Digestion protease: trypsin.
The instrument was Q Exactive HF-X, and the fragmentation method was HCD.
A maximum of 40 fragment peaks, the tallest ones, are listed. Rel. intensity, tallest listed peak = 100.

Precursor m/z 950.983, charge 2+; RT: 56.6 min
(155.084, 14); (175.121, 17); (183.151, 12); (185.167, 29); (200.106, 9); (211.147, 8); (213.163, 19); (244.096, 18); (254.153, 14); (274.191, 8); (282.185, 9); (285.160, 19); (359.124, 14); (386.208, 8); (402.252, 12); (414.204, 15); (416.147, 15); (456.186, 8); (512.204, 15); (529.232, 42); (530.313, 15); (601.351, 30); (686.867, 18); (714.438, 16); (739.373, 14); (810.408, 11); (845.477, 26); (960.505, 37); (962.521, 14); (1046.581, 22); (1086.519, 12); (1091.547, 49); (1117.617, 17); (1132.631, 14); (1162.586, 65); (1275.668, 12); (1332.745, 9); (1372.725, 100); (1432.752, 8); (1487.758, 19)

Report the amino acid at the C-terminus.
R, that is, arginine.

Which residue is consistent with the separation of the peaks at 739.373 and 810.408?
The gap is 71.035, which matches alanine (A), residue mass 71.037.

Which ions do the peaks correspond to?
175.121 [y1], 274.191 [y2], 402.252 [y3], 530.313 [y4], 601.351 [y5], 714.438 [y6], 845.477 [y7], 960.505 [y8], 1091.547 [y9], 1162.586 [y10], 1275.668 [y11], 1372.725 [y12], 686.867 [y12²⁺], 1487.758 [y13], 285.160 [b3], 414.204 [b4], 529.232 [b5], 739.373 [b7], 810.408 [b8], 512.204 [b5-NH3], 386.208 [a4], 183.151 [internal PI-CO], 200.106 [internal AQ], 211.147 [internal PI], 244.096 [internal NE], 282.185 [internal PIA], 359.124 [internal NED], 416.147 [internal GNED]

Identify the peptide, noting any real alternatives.
LGNEDPIAMDMLAQQVR
Confidence: firm

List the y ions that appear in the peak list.
y1, y2, y3, y4, y5, y6, y7, y8, y9, y10, y11, y12 and y13.

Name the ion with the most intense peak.
The m/z 1372.725 peak is y12, meaning the last 12 residues (PIAMDMLAQQVR), charge 1+.

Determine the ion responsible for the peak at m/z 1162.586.
Peak at m/z 1162.586, assigned y10: the last 10 residues (AMDMLAQQVR), charge 1+.

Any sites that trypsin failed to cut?
None.